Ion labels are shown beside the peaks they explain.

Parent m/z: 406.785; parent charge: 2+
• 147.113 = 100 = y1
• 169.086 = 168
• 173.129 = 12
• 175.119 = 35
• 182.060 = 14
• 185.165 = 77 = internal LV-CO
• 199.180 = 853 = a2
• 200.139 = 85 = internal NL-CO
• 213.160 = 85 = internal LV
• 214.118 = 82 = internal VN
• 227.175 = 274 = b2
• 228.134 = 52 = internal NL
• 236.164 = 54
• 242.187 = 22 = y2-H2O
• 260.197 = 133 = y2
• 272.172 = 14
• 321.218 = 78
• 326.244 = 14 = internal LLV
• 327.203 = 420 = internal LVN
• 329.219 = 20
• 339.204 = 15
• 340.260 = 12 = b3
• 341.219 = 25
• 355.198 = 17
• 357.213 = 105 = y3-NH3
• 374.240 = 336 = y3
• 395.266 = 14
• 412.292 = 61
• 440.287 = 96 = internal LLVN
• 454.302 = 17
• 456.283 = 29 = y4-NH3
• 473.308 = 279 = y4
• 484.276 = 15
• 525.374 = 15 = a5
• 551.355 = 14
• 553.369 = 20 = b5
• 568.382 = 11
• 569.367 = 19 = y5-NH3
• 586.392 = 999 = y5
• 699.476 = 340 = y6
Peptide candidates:
* LLLVNLK | 50%
* LLIVNLK | 50%
Measured neutral mass: 811.555 Da

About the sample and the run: In terms of species, the sample is from Arabidopsis thaliana. The sample: strain: Columbia-0; material: germinating seeds; genotype: wild type; extract: total protein, chloroform/methanol precipitation, tryptic digest. Cleavage enzyme: trypsin. Spectra were recorded on Q Exactive HF using HCD fragmentation.